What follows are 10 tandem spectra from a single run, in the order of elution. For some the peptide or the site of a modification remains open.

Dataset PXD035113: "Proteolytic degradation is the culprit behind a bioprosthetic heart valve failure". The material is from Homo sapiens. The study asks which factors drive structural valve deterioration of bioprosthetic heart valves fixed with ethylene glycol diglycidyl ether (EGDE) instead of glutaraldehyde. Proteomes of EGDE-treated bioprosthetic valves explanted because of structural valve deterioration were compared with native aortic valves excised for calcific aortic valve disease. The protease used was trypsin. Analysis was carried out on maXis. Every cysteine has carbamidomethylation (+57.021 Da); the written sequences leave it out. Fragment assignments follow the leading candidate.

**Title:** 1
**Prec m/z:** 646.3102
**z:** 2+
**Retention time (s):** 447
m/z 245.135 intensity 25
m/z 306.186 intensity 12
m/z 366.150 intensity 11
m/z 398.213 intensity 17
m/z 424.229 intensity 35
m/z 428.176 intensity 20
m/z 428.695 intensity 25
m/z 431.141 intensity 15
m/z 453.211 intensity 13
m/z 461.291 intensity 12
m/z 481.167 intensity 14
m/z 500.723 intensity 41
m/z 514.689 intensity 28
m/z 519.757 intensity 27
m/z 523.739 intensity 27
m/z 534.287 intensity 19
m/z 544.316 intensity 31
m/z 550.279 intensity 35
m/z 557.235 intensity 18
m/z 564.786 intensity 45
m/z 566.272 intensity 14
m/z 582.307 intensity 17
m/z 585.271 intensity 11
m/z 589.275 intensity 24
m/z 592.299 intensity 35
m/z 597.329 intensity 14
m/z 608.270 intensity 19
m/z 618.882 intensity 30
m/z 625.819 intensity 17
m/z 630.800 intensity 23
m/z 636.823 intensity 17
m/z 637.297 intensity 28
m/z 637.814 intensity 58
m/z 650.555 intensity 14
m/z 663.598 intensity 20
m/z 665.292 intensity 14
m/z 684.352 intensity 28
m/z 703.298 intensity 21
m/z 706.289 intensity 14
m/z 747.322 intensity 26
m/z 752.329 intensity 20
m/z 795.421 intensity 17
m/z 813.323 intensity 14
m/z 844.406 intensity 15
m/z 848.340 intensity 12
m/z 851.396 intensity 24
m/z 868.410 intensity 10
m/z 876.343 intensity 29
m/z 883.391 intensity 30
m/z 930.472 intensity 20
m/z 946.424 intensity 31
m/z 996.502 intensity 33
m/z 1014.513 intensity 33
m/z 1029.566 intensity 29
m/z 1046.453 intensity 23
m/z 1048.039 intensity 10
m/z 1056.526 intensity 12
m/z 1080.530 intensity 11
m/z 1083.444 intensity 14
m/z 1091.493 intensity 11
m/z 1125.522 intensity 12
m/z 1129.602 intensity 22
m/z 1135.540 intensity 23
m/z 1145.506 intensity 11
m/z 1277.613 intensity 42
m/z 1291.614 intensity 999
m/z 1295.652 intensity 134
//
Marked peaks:
y5: 597.329
y6 +S: 684.352
y9 +SDK: 1014.513
y10^2 +N: 564.786
b5: 608.270
b8 +SST: 883.391
b9 +Y: 1046.453
b10 +V: 1145.506
y7-17: 795.421
y7-17^2: 398.213
y9-18: 996.502
prec-18^2: 637.297
prec-17^2: 637.814
Candidates, best first:
  YNSDKSSTYVK, very likely, 90%
Protein match: Cathepsin D (CTSD, P07339) | Stretches of unproven order: S3-K5, S7-T8

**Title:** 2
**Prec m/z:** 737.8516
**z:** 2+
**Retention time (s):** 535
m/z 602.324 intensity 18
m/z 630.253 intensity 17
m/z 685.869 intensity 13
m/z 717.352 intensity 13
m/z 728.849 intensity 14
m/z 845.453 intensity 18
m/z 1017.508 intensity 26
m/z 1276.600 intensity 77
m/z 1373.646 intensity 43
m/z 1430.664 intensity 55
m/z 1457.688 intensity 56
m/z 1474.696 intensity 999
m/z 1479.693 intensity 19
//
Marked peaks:
y6: 602.324
y7 +D: 717.352
y8 +K: 845.453
y10 +GD: 1017.508
y12 +CV: 1276.600
y13 +P: 1373.646
b6: 630.253
prec-18^2: 728.849
prec: 1474.696
Candidates, best first:
  TPCVGDKDSSPGVR, very likely, 90%
Protein match: Aggrecan core protein (ACAN, P16112) | Stretches of unproven order: C3-V4, G5-D6, S9-R14

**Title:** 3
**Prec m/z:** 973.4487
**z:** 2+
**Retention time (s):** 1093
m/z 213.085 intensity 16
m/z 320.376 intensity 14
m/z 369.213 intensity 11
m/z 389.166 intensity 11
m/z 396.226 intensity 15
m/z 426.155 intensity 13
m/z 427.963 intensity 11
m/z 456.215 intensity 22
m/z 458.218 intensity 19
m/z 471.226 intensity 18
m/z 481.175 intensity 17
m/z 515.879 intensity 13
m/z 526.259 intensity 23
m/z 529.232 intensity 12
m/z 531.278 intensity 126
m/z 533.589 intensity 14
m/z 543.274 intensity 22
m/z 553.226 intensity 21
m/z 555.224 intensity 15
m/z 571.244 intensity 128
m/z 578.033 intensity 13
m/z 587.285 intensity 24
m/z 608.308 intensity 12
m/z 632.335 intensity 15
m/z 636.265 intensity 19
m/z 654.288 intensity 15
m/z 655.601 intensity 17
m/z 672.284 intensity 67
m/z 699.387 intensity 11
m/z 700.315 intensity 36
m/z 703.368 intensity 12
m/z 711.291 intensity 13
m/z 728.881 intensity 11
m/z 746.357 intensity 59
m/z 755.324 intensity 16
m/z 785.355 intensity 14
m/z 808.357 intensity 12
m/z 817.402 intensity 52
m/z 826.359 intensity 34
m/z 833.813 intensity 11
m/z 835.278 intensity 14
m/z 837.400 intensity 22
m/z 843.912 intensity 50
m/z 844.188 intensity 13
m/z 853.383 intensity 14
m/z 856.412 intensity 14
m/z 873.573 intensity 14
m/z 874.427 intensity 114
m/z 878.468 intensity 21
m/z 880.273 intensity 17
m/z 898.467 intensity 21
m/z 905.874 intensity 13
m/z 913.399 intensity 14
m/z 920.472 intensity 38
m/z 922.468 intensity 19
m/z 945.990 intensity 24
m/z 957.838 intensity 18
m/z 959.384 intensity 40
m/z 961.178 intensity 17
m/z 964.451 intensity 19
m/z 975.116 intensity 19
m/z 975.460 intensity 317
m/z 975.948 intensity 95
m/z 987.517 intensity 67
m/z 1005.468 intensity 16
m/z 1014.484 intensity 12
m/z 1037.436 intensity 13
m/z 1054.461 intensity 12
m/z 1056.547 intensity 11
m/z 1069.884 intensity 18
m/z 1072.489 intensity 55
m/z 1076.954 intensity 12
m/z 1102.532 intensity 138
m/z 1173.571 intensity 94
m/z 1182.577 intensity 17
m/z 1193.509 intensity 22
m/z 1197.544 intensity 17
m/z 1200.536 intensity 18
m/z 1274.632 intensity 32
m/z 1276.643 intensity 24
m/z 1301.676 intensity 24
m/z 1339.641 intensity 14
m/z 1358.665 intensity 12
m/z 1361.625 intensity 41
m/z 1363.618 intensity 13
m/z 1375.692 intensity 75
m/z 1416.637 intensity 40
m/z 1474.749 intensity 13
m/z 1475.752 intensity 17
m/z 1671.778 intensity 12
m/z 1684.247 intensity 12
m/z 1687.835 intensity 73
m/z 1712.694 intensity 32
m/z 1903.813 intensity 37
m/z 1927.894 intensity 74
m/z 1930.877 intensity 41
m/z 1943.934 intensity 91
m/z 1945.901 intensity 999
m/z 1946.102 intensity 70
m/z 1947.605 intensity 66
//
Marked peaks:
y5: 531.278
y6 +T: 632.335
y7 +N: 746.357
y8 +A: 817.402
y9 +G: 874.427
y10 +I: 987.517
y11 +D: 1102.532
y12 +A: 1173.571
y12^2: 587.285
y13 +T: 1274.632
y14 +T: 1375.692
y15 +V: 1474.749
y17^2 +PD: 843.912
b6: 571.244
b7 +T: 672.284
b10 +TAD: 959.384
b11 +I: 1072.489
b13 +GA: 1200.536
y9-18: 856.412
y14-17: 1358.665
y15-18^2: 728.881
b6-18: 553.226
b8-18: 755.324
b9-18: 826.359
b11-18: 1054.461
prec-18^2: 964.451
prec: 1945.901
int TTAD: 389.166
y15+i: 1475.752
Candidates, best first:
  DGSPDVTTADIGANTPDATK, near certain, 99%
Protein match: N-acetylmuramoyl-L-alanine amidase (PGLYRP2, Q96PD5) | Stretches of unproven order: D1-S3, P4-D5, P16-K20

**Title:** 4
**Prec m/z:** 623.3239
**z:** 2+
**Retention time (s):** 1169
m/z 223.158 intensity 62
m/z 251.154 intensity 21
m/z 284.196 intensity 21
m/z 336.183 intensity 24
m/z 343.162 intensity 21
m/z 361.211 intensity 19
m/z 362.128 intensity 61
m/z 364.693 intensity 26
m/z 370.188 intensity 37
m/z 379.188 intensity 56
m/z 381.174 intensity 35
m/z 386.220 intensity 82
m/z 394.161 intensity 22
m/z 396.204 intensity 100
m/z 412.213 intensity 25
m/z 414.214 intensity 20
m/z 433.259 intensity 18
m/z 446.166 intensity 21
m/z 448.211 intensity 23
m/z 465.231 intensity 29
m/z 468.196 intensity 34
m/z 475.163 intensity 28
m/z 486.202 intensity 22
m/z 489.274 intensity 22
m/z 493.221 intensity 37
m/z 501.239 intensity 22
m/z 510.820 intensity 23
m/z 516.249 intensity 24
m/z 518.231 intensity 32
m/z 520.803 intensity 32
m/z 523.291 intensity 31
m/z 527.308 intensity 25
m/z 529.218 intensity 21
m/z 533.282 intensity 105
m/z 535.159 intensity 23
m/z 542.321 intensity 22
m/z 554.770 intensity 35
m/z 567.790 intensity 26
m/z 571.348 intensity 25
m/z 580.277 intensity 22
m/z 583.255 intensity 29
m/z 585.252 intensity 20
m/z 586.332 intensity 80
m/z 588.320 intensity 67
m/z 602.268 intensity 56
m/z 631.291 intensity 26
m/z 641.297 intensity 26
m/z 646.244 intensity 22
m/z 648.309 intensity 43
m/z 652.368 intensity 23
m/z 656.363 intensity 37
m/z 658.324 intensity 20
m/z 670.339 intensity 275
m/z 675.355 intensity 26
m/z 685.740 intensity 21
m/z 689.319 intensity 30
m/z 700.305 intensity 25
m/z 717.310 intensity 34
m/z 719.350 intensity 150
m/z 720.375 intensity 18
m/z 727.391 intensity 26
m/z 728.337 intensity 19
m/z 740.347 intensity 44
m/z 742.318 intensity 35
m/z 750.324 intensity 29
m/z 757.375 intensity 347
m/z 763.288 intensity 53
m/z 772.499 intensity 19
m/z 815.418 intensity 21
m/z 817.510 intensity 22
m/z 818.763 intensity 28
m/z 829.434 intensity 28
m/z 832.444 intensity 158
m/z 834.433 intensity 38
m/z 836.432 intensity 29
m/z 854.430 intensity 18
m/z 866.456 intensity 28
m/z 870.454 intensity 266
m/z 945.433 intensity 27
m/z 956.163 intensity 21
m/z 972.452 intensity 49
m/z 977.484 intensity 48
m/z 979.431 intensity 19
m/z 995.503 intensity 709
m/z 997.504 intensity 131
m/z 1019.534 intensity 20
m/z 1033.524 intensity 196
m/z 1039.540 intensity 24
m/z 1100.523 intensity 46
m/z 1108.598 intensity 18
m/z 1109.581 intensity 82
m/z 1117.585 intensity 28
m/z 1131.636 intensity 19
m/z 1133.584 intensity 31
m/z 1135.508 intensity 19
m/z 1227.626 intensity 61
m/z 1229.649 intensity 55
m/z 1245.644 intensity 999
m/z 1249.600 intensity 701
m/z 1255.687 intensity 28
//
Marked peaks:
y5: 648.309
y6 +A: 719.350
y7 +L: 832.444
y8 +Y: 995.503
y9 +L: 1108.598
b2 +HL: 251.154
b3 +Y: 414.214
b4 +L: 527.308
b6 +AE: 727.391
b8 +NM: 972.452
y5-17: 631.291
y7-17: 815.418
y8-18: 977.484
b3-18: 396.204
b7-18^2: 412.213
a2: 223.158
a3: 386.220
prec: 1245.644
Candidates, best first:
  HLYLAENMVR, near certain, 99%
Protein match: Matrix-remodeling-associated protein 5 (MXRA5, Q9NR99) | Stretches of unproven order: N7-M8, V9-R10

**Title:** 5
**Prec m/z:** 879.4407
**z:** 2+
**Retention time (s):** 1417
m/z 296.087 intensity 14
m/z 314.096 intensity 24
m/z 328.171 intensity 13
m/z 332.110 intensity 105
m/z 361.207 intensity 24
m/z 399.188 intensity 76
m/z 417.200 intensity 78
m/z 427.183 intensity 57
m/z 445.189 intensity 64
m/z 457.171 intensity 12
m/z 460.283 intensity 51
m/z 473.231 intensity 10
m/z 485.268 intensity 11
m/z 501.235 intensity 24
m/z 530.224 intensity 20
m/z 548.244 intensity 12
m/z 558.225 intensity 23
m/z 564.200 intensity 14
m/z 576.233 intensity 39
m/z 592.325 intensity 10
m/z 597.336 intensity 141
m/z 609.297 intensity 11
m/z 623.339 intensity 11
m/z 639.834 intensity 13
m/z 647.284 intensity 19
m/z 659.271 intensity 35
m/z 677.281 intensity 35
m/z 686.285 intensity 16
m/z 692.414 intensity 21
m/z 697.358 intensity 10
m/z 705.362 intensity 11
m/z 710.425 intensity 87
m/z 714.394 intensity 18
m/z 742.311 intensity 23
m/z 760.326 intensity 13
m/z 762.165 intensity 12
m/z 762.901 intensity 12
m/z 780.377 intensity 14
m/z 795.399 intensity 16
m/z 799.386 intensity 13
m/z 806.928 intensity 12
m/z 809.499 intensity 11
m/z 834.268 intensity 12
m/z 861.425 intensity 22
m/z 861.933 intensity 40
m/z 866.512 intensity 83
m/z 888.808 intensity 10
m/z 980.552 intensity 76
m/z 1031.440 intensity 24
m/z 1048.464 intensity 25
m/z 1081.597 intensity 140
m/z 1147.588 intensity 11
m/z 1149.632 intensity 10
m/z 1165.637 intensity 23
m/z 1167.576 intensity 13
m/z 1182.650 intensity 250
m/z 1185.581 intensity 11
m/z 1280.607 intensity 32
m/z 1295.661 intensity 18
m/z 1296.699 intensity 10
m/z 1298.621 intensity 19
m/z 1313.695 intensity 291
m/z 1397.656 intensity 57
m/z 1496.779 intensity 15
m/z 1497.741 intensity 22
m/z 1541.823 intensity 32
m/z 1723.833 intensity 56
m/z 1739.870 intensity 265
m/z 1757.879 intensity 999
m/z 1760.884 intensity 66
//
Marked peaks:
y3 +VDK: 361.207
y4 +V: 460.283
y5 +H: 597.336
y6 +I: 710.425
y7 +V: 809.499
y8 +G: 866.512
y9 +N: 980.552
y10 +T: 1081.597
y11 +T: 1182.650
y12 +M: 1313.695
y14 +DI: 1541.823
b3 +ESD: 332.110
b4 +I: 445.189
b5 +M: 576.233
b6 +T: 677.281
b10: 1048.464
b12 +IH: 1298.621
b13 +V: 1397.656
y6-18: 692.414
y11-17: 1165.637
y12-18: 1295.661
y14-17^2: 762.901
b3-18: 314.096
b4-18: 427.183
b5-18: 558.225
b6-18: 659.271
b7-18: 760.326
b10-17: 1031.440
b12-18: 1280.607
a4: 417.200
prec: 1757.879
Candidates, best first:
  ESDIMTTNGVIHVVDK, near certain, 99%
Protein match: Periostin (POSTN, Q15063) | Stretches of unproven order: E1-S2, V14-K16

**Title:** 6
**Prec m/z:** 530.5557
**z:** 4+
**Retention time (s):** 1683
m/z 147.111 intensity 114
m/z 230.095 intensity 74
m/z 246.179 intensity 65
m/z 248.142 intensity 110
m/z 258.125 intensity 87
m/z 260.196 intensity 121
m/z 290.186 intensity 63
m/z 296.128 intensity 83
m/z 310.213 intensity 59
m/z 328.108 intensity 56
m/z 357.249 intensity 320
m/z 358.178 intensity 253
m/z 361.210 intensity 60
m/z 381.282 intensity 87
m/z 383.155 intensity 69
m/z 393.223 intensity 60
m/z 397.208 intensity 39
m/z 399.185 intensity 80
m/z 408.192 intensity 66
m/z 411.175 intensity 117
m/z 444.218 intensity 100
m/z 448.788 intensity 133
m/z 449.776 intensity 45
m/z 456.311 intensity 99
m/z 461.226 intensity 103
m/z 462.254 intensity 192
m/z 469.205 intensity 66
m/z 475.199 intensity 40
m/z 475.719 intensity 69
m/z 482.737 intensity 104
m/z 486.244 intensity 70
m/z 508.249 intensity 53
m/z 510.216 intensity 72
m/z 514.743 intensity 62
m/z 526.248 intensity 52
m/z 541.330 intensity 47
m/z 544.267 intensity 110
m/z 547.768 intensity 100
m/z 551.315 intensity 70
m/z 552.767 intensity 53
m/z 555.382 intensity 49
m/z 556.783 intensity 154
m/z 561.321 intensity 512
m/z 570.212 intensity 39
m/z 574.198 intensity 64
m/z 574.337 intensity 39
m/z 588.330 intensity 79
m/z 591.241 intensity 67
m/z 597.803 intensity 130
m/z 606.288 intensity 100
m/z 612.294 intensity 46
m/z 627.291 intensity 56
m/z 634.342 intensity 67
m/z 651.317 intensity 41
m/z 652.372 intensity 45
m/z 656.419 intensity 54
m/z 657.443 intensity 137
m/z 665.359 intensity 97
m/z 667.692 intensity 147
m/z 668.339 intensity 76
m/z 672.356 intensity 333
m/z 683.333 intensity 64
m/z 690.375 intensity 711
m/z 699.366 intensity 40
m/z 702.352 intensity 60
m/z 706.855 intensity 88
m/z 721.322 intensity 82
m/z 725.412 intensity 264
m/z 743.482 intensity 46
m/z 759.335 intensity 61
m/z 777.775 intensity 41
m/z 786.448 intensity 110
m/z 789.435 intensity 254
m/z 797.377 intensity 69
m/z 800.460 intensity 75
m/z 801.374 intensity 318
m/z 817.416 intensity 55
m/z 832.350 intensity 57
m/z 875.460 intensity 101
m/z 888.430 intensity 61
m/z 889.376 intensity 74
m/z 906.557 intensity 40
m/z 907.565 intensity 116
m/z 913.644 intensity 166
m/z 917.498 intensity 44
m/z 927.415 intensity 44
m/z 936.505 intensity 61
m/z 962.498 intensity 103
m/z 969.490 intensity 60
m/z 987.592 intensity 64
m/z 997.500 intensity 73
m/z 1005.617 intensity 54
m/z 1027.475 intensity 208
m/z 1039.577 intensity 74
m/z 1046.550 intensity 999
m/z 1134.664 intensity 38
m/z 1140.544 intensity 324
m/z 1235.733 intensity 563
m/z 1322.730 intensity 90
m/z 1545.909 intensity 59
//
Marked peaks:
y1 +K: 147.111
y2 +I: 260.196
y8: 906.557
y9 +V: 1005.617
y10 +E: 1134.664
y13^2 +TIT: 725.412
b5: 541.330
y9-18: 987.592
b6-18: 652.372
Candidates, best first:
  LIKEGETITEVIHGEPIIK, very likely, 90%
Protein match: Periostin (POSTN, Q15063) | Stretches of unproven order: L1-G5, T7-T9, I12-I17

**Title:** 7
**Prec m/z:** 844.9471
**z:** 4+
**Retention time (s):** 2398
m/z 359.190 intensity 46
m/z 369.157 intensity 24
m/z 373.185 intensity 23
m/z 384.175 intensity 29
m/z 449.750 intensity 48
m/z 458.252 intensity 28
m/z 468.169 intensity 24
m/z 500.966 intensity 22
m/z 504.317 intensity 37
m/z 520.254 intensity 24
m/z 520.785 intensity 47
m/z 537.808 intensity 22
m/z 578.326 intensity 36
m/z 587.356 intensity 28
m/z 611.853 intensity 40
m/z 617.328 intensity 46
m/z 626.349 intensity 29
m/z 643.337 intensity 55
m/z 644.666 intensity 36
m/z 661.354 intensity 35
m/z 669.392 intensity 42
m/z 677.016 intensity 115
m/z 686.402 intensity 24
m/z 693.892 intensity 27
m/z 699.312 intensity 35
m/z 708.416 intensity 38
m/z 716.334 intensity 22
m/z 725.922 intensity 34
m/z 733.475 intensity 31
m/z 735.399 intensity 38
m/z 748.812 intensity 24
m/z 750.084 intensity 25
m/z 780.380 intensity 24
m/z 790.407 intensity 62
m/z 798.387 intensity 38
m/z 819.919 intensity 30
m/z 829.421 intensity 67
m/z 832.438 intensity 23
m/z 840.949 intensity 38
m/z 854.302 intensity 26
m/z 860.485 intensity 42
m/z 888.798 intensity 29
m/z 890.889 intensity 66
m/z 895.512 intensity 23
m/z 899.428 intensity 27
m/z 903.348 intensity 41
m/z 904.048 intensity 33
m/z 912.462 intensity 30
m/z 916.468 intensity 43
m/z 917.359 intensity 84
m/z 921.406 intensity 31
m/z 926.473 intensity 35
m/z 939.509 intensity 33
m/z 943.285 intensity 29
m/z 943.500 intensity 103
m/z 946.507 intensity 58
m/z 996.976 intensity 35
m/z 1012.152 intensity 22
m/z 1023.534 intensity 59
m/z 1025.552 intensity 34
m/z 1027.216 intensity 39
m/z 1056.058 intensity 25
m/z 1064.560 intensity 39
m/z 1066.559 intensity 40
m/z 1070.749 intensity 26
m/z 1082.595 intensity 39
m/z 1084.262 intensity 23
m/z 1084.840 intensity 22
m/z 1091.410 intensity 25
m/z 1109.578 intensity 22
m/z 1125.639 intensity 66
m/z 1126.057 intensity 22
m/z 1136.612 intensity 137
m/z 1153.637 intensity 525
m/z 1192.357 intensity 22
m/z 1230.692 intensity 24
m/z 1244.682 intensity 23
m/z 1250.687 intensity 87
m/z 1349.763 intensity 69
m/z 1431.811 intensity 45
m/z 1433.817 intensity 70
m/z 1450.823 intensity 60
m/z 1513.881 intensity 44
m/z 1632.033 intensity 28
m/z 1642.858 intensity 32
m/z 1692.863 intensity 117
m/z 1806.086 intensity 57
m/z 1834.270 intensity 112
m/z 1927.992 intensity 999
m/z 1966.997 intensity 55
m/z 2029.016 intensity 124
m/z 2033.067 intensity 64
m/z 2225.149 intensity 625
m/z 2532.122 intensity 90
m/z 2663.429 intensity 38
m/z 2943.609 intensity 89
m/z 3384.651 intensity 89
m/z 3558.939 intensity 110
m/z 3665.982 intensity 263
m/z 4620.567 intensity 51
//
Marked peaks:
y6: 661.354
y7 +E: 790.407
y9 +VG: 946.507
y17: 1642.858
b6: 716.334
b7 +L: 829.421
b8 +P: 926.473
b9 +P: 1023.534
b10 +L: 1136.612
b11^2 +P: 617.328
b6-17: 699.312
b19-64: 1927.992
Candidates, best first:
  (pyro)-QGLYDRLPPLPVTPGM(ox)EGAGVVIAVGEGVSDRK, very likely, 85%
  none of these, long shot, 15%
Protein match: Synaptic vesicle membrane protein VAT-1 homolog (VAT1, Q99536) | Stretches of unproven order: Q1-R6, V12-M16, E17-A24, V25-G26, G28-K33

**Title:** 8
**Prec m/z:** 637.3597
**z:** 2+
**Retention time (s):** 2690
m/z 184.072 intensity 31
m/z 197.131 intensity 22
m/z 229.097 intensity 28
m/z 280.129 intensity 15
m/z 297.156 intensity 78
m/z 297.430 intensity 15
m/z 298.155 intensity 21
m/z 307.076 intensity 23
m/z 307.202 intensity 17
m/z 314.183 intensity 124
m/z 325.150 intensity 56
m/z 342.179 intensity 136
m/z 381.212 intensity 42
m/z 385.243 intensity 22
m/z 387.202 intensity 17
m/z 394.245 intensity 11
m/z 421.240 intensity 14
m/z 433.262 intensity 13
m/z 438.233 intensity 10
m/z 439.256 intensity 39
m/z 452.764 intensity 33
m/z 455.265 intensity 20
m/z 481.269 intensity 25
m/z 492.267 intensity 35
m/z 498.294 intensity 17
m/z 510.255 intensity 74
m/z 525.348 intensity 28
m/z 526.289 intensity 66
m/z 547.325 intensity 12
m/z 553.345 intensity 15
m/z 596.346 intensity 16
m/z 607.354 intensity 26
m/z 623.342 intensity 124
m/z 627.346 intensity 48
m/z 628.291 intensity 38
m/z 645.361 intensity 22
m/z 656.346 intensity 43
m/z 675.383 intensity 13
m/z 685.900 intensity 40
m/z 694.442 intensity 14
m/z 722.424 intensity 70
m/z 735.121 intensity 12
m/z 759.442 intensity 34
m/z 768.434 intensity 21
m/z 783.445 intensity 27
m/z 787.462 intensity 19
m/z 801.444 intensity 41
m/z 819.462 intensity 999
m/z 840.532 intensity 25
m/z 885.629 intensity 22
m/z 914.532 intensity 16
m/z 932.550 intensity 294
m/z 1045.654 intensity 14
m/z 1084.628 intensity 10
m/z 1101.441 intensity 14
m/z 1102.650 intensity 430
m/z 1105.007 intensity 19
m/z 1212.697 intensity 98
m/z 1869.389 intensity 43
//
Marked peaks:
y8: 819.462
y9 +I: 932.550
b3 +VQN: 342.179
b4 +I: 455.265
b7 +TQV: 783.445
y8-18: 801.444
y9-18: 914.532
b3-17: 325.150
b4-17: 438.233
a3: 314.183
Candidates, best first:
  VQNITQVGSVTK, very likely, 90%
Protein match: Integrin alpha-E (ITGAE, P38570) | Stretches of unproven order: V1-N3, T5-V7, G8-K12

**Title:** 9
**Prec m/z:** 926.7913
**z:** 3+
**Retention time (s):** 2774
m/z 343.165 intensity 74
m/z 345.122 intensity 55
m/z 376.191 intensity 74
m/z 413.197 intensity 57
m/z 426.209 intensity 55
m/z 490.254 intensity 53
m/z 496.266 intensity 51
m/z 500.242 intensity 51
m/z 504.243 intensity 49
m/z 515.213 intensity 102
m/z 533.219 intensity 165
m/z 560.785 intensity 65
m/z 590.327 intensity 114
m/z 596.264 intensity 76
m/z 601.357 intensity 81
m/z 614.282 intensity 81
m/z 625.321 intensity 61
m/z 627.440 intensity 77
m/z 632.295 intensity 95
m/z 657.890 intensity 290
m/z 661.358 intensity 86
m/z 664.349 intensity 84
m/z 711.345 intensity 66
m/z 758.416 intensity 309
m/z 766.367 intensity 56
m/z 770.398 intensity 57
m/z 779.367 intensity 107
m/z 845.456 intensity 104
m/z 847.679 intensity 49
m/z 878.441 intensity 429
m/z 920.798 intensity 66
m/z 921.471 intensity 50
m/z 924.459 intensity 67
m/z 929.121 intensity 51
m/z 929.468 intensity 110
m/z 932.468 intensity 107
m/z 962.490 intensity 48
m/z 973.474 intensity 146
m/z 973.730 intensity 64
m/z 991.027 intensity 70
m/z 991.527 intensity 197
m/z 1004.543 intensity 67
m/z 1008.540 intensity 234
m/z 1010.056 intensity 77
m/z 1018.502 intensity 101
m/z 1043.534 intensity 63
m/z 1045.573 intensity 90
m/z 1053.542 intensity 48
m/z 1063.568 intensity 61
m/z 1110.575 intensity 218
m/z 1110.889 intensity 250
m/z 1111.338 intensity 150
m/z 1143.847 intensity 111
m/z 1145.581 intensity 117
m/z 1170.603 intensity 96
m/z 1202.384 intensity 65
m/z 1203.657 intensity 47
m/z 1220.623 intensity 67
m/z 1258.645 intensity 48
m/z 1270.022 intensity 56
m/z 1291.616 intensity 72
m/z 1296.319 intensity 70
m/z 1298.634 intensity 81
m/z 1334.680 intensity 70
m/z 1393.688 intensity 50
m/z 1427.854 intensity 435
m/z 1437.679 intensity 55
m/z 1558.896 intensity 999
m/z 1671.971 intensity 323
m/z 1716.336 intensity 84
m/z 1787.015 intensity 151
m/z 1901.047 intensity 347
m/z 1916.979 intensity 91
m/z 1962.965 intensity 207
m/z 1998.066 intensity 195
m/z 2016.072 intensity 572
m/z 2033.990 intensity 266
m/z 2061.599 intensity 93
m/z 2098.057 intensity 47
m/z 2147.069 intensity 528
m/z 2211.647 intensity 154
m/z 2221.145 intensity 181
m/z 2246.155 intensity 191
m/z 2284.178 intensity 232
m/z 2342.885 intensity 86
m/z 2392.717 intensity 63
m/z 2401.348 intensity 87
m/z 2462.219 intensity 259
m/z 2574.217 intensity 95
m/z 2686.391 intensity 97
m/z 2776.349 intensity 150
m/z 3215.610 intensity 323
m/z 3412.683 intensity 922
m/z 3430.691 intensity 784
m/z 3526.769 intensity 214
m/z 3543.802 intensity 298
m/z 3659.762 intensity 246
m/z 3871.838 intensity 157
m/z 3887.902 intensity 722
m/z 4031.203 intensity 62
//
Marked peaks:
y17: 1962.965
y18 +A: 2033.990
y19 +I: 2147.069
y20 +V: 2246.155
y22 +DT: 2462.219
b5: 533.219
b6 +V: 632.295
y17-17^2: 973.474
b5-18: 515.213
b6-18: 614.282
b13-17: 1298.634
prec-18^3: 920.798
Candidates, best first:
  STQDTVIALDALSAYWIASHTTEER, toss-up, 60%
  none of these, toss-up, 40%

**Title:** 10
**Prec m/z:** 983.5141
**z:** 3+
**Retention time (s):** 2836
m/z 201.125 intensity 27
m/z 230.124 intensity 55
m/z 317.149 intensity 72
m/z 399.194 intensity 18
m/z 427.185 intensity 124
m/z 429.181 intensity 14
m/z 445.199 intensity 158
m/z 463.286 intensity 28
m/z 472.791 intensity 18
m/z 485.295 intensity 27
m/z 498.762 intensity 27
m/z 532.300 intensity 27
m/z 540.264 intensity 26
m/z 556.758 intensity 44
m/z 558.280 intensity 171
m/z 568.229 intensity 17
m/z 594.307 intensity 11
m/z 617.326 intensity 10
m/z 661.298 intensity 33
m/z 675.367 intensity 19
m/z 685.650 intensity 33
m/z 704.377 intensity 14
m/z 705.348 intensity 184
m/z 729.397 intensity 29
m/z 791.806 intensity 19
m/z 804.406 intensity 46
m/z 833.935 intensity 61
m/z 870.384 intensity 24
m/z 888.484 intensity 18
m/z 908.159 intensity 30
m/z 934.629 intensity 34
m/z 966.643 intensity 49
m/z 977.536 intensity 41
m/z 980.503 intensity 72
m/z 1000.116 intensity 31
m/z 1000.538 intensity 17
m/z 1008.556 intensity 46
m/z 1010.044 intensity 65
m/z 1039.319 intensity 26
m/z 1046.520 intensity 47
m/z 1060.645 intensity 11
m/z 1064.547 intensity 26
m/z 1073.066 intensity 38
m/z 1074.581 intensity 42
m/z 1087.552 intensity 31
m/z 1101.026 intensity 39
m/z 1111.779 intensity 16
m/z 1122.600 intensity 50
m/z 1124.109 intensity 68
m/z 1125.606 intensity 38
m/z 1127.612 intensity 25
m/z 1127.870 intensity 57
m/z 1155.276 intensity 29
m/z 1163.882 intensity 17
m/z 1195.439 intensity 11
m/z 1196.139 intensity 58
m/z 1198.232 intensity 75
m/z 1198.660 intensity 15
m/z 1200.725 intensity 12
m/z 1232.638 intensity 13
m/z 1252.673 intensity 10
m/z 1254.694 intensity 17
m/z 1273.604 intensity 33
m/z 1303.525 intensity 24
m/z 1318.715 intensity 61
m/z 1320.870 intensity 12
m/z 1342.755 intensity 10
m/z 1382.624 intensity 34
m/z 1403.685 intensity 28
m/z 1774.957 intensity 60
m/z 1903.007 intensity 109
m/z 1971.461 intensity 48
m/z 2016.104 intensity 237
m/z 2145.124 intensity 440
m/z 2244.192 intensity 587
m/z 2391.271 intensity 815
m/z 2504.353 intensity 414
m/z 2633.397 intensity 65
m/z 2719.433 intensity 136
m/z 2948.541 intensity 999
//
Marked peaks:
y12^2: 729.397
y15 +GFL: 1774.957
y16 +Q: 1903.007
y17 +L: 2016.104
y17^2: 1008.556
y18 +E: 2145.124
y18^2: 1073.066
y19 +V: 2244.192
y19^2: 1122.600
y20 +F: 2391.271
y20^2: 1196.139
y21 +I: 2504.353
y21^2: 1252.673
y22 +E: 2633.397
b4: 445.199
b5 +I: 558.280
b6 +F: 705.348
b7 +V: 804.406
b9 +EL: 1046.520
y7-18^2: 463.286
y18-17^2: 1064.547
b4-18: 427.185
b5-18: 540.264
a2: 201.125
prec: 2948.541
Candidates, best first:
  (ac)-SVSEIFVELQGFLAAEQDIREEIRK, very likely, 90%
Protein match: Translin (TSN, Q15631) | Stretches of unproven order: S1-S3, G11-L13, A14-K25